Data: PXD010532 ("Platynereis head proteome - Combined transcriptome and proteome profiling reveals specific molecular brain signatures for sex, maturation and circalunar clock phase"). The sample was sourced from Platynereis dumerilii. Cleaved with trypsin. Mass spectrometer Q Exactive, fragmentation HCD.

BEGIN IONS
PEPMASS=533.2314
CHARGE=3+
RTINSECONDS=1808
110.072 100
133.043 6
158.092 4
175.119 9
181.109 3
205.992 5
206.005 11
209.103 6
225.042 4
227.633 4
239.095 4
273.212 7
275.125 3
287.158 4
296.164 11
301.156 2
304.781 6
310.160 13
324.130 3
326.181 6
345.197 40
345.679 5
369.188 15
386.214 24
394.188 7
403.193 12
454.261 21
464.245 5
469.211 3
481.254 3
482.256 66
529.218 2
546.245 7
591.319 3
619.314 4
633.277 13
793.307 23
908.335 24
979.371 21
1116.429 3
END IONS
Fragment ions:
175.119  y(1) +R
386.214  y(4) +PGG
546.245  y(5) +C[+57.0215]
633.277  y(6) +S
793.307  y(7) +C[+57.0215]
908.335  y(8) +D
979.371  y(9) +A
1116.429  y(10) +H
345.197  b(1) +[+229.1629]-D
482.256  b(2) +H
619.314  b(3) +H
310.160  b(3)++
345.679  b(4)++ +A
403.193  b(5)++ +D
158.092  y(1)-NH3
369.188  y(4)-NH3
529.218  y(5)-NH3
464.245  b(2)-H2O
301.156  b(3)-H2O++
394.188  b(5)-H2O++
454.261  a(2)
591.319  a(3)
181.109  internal HA-CO
209.103  internal HA
275.125  internal HH
324.130  internal HAD
110.072  immonium H
133.043  immonium C(cam)
Proposed sequence: [+229.1629]-DHHADC[+57.0215]SC[+57.0215]PGGR
Estimated probability: 99%
Modifications: a TMT 6/10/11-plex tag on the N-terminus, carbamidomethylation on C6 and carbamidomethylation on C8
Chemical formula: C59[13C]4H97N22[15N]O22S2
Precursor mass error: -0.0 ppm
Matched intensity: 87%
Cleavages seen: 9 of 11
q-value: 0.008
Cleavage: one end was not made by the enzyme